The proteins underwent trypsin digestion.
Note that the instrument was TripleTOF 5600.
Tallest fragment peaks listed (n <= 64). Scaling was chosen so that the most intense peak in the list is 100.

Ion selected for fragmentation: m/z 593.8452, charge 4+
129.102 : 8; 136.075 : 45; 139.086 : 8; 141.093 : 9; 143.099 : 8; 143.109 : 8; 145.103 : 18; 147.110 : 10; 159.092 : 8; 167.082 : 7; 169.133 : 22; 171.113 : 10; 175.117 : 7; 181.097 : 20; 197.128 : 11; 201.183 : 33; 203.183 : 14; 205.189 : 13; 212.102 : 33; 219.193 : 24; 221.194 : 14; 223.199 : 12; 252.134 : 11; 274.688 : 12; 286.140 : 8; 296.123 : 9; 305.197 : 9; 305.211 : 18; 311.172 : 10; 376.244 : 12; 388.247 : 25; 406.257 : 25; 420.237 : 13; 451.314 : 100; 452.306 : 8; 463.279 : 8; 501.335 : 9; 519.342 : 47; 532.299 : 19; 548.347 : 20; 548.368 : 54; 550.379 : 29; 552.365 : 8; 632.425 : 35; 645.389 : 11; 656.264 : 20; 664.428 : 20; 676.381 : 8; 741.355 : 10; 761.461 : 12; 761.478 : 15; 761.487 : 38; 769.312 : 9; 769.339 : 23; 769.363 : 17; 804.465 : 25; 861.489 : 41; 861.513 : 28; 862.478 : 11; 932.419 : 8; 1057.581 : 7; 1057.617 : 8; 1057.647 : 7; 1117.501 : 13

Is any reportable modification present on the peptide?
Yes, record an iTRAQ 8-plex tag on the N-terminus and an iTRAQ 8-plex tag on K18.

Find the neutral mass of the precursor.
Subtract 1.00728 from the m/z and multiply the result by 4: 2371.352 Da.

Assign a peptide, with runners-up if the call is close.
[+304.2054]-TLLGDGPVVADPTAPNVK[+304.2054]
Estimated confidence: confident, 99%

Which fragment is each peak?
286.14 int LGD; 305.21 tag ion; 406.26 b1; 451.31 y1; 501.34 b2-H2O; 519.34 b2; 550.38 y2; 632.43 b3; 664.43 y3; 761.48 y4; 804.47 b5; 861.49 b6; 1057.62 b8

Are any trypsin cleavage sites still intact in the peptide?
Zero.

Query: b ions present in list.
b1, b2, b3, b5, b6 and b8.

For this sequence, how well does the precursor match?
Theoretical m/z = 593.8466, thus error = -2.3 ppm.